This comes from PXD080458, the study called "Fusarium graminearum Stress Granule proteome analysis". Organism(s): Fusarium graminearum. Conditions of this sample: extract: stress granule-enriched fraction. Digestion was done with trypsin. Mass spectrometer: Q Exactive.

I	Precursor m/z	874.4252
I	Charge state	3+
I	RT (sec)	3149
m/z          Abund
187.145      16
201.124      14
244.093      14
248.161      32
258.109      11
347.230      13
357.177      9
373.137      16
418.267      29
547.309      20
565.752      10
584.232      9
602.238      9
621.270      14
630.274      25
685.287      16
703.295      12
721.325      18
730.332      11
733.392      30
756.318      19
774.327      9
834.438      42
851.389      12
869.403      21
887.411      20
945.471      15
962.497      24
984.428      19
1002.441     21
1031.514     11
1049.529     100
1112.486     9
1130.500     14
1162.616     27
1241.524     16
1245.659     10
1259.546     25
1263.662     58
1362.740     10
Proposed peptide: EGDDGKTALDQEVTLSQTWEAVTK [very strong]
Chemical formula: C111H177N29O44; Monoisotopic mass: 2620.2504 Da; Share of listed intensity explained: 97%; Cleavages seen: 17 of 23; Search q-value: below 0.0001; From protein: NADP-dependent oxidoreductase domain-containing protein (FUG_LOCUS416613, A0A4U9FBU3); Observed mass: 2620.254 Da; Residues the ladder does not order: E1-K6, T23-K24
Ions assigned: 201.124 -> y4-NH3(2+), 244.093 -> internal-DQ, 248.161 -> y2, 258.109 -> internal-QE, 347.230 -> y3, 357.177 -> internal-LDQ, 373.137 -> internal-DQE, 418.267 -> y4, 547.309 -> y5, 565.752 -> b11(2+), 584.232 -> b6-H2O, 602.238 -> b6, 621.270 -> b12-H2O(2+), 630.274 -> b12(2+), 685.287 -> b7-H2O, 703.295 -> b7, 721.325 -> b14-H2O(2+), 730.332 -> b14(2+), 733.392 -> y6, 756.318 -> b8-H2O, 774.327 -> b8, 834.438 -> y7, 869.403 -> b9-H2O, 887.411 -> b9, 945.471 -> y8-NH3, 962.497 -> y8, 984.428 -> b10-H2O, 1002.441 -> b10, 1031.514 -> y9-H2O, 1049.529 -> y9, 1112.486 -> b11-H2O, 1130.500 -> b11, 1162.616 -> y10, 1241.524 -> b12-H2O, 1245.659 -> y11-H2O, 1259.546 -> b12, 1263.662 -> y11, 1362.740 -> y12